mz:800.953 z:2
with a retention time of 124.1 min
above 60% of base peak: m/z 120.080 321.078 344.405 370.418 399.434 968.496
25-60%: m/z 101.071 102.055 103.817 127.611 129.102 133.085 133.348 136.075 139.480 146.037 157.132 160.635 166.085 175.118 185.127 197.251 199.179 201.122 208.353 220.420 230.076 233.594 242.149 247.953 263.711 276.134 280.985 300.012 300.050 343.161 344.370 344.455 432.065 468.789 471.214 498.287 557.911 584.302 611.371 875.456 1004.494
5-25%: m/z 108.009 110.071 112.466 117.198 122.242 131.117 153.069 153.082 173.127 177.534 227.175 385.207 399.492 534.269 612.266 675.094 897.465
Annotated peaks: 166.09 = y1, 230.08 = b2, 343.16 = b3, 471.21 = b4, 584.30 = b5, 897.47 = b8, 968.50 = b9, 276.13 = y2-H2O, 101.07 = immonium Q, 102.06 = immonium E, 120.08 = immonium F
Candidates, best first: {"NDIQIIAEALLIQF": "99%"}
Theoretical neutral mass: 1599.8872 Da | Cleavages seen: 7 of 13 | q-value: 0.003 | Protein: DNA polymerase (2, P03680) | Cleavage: one end was not made by the enzyme | Residues whose order the peaks leave open: N1-D2, I6-E8, L10-Q13

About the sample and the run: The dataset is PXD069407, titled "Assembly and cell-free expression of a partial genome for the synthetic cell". For digestion, trypsin was used. Spectra were acquired on Q Exactive.